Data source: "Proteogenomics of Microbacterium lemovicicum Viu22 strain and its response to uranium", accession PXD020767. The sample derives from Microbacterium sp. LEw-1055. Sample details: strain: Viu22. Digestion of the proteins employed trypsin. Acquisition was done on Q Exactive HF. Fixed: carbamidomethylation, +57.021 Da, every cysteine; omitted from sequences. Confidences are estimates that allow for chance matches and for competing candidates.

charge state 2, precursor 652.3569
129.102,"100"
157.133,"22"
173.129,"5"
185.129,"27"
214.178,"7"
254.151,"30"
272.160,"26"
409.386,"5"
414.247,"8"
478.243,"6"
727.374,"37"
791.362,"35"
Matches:
1. AISLKPTDGM(ox)VR (confidence 0.90)
Mods: oxidation on M10 | Molecular formula: C55H98N16O18S | Calculated mass: 1302.6966 Da | Precursor mass error: +2.1 ppm | Backbone bonds with an ion: 4 of 11 | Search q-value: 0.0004 | Residues whose order the peaks leave open: A1-I2, L4-K5, P6-D8, G9-R12
Peak labels:
157.133  a2+
185.129  b2+
254.151  b3-H2O+
272.160  b3+
414.247  y4-CH4SO+
478.243  y4+
727.374  y7-CH4SO+
791.362  y7+